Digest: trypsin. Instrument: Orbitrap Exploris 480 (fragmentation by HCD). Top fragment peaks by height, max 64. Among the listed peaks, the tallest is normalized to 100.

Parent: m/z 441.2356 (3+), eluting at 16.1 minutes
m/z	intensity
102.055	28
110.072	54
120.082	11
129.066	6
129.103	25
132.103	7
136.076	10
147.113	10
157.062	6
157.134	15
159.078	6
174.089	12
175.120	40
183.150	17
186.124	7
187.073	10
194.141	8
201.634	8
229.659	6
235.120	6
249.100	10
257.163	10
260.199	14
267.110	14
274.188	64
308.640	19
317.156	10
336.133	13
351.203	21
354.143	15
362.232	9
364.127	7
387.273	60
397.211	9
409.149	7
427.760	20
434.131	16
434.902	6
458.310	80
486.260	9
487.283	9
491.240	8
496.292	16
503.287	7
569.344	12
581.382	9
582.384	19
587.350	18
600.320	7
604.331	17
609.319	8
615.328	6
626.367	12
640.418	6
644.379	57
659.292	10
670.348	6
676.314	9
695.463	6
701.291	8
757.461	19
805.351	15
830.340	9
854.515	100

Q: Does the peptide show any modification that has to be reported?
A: No, none to report.

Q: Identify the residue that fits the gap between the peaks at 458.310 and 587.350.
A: Measured gap 129.040 versus residue mass 129.043: a match to glutamate (E).

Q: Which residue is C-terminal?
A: That is arginine (R).

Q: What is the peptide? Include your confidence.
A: NSEHPLGEAIVR [confident, 99%]

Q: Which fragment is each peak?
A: 102.055 -> imm E, 110.072 -> imm H, 159.078 -> int. GE-CO, 174.089 -> a2, 175.120 -> y1, 187.073 -> int. GE, 194.141 -> y3(2+), 229.659 -> y4(2+), 235.120 -> int. HP, 249.100 -> int. EH-H2O, 257.163 -> y2-NH3, 267.110 -> int. EH, 274.188 -> y2, 336.133 -> int. SEH-H2O, 354.143 -> int. SEH, 387.273 -> y3, 397.211 -> int. PLGE, 427.760 -> y8(2+), 458.310 -> y4, 487.283 -> y9-H2O(2+), 496.292 -> y9(2+), 569.344 -> y5-H2O, 587.350 -> y5, 604.331 -> y11(2+), 626.367 -> y6-H2O, 644.379 -> y6, 757.461 -> y7, 854.515 -> y8

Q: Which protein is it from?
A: Copper-exporting P-type ATPase (SAMN02745219_00061, A0A1M6A907, Desulfofundulus thermosubterraneus), residues 554 to 565.

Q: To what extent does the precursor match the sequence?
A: Using the theoretical m/z of 441.2335, one obtains an error of +4.8 ppm.

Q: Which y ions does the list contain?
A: y1, y2, y3, y4, y5, y6, y7, y8, y9 and y11.

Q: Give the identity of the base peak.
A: What appears at m/z 854.515 is y8, namely the last 8 residues (PLGEAIVR), charge 1+.